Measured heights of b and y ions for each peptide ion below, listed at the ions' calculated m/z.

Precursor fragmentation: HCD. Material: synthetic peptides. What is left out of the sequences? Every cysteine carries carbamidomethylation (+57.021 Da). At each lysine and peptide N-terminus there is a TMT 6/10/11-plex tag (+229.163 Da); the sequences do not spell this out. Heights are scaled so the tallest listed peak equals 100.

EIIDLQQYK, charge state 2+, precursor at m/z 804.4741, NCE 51
359.213, 100 (b1+)
376.276, 11 (y1+)
472.297, 28 (b2+)
539.339, 5 (y2+)
585.381, 7 (b3+)
667.398, 1 (y3+)
700.408, 27 (b4+)
813.492, 2 (b5+)

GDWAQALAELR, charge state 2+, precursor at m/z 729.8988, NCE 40
175.119, 92 (y1+)
287.192, 12 (b1+)
288.203, 100 (y2+)
402.219, 95 (b2+)
417.246, 5 (y3+)
488.283, 7 (y4+)
588.298, 32 (b3+)
601.367, 6 (y5+)
659.335, 41 (b4+)
672.404, 10 (y6+)
787.394, 43 (b5+)
800.462, 7 (y7+)
858.431, 47 (b6+)
871.500, 12 (y8+)
971.515, 16 (b7+)
1042.552, 10 (b8+)
1057.579, 31 (y9+)
1171.594, 5 (b9+)
1172.606, 8 (y10+)

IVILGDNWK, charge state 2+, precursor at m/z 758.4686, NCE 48
343.254, 100 (b1+)
376.276, 26 (y1+)
442.323, 77 (b2+)
555.407, 24 (b3+)
562.355, 10 (y2+)
668.491, 4 (b4+)
676.398, 10 (y3+)
725.512, 2 (b5+)
840.539, 4 (b6+)
848.446, 4 (y5+)
954.582, 1 (b7+)
961.530, 2 (y6+)
1074.615, 1 (y7+)

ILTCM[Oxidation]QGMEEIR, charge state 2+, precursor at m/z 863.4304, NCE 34
175.119, 27 (y1+)
288.203, 43 (y2+)
343.254, 56 (b1+)
417.246, 11 (y3+)
456.338, 32 (b2+)
546.288, 2 (y4+)
557.386, 14 (b3+)
677.329, 3 (y5+)
717.417, 9 (b4+)
734.350, 6 (y6+)
862.409, 4 (y7+)
864.452, 100 (b5+)
992.511, 2 (b6+)
1169.475, 3 (y9+)
1270.522, 4 (y10+)
1309.615, 2 (b9+)
1383.607, 4 (y11+)
1438.658, 2 (b10+)

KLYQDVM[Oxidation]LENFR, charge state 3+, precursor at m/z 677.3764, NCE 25
175.119, 9 (y1+)
294.218, 6 (b1++)
322.187, 2 (y2+)
350.760, 12 (b2++)
432.291, 26 (b3++)
436.230, 17 (y3+)
496.321, 19 (b4++)
553.834, 100 (b5++)
565.273, 5 (y4+)
584.277, 2 (y9++)
603.368, 29 (b6++)
733.428, 9 (b8++)
797.949, 30 (b9++)
825.392, 11 (y6+)
854.971, 11 (b10++)
863.576, 3 (b3+)
924.461, 29 (y7+)
928.505, 9 (b11++)
1039.488, 9 (y8+)
1167.546, 10 (y9+)
1330.610, 4 (y10+)